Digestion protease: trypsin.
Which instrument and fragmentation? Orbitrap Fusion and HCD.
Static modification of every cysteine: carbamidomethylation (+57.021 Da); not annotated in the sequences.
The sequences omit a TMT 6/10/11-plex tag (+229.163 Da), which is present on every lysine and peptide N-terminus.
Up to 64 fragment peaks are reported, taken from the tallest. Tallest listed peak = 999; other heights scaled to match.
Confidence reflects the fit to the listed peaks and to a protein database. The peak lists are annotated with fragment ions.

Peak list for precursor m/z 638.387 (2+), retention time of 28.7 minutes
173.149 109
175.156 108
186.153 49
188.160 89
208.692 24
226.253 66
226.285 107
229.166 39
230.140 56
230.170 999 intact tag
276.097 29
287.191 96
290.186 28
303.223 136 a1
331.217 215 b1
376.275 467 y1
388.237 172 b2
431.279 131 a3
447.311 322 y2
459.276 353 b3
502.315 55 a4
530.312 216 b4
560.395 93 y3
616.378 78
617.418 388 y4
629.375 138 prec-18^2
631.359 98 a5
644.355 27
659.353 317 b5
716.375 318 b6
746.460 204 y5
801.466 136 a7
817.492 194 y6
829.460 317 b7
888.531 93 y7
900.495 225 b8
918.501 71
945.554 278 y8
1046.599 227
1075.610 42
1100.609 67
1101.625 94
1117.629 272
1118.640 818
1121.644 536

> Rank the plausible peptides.
TGAAEGLAK
Assignment confidence: 0.99
Next best: none found